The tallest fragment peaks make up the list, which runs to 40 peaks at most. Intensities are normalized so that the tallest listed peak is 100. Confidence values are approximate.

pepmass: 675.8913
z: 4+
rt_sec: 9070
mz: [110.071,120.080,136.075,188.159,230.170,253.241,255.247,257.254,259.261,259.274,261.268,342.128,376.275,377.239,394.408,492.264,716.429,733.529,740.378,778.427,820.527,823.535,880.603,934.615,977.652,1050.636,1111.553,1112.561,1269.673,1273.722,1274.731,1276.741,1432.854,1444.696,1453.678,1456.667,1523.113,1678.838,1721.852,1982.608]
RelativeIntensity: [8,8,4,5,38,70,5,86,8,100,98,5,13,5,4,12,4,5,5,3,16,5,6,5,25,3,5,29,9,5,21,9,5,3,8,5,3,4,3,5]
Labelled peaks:
376.275: y1
733.529: y2
880.603: y3
977.652: y4
716.429: y8++
377.239: b1
492.264: b2
740.378: b4
1269.673: b7
120.080: Imm-F
230.170: intact tag
Peptide matches: {"[TMT6plex]-FDFTGK[TMT6plex]DPEDLPFK[TMT6plex]K[TMT6plex]": "probable"}
Molecular formula: C116[13C]16H202N22[15N]4O33; Error: +0.6 ppm; Cleavages seen: 8 of 14; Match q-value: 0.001; Organism: Mytilus galloprovincialis; Neutral mass: 2699.536 Da; Order not shown by the fragments: F3-T4, G5-D7, P8-L11

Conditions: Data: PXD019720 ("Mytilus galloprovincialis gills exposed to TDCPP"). Material from Mytilus galloprovincialis was analysed. Recorded for this sample: run type: fraction series; material: gills; mixed conditions: control, solvent control (acetone) and TDCPP 10 µg/L at 7 and 28 days; extract: high pH reversed-phase peptide fraction; fraction: fraction 6. Digestion of the proteins employed trypsin. Acquisition instrument: LTQ Orbitrap Elite.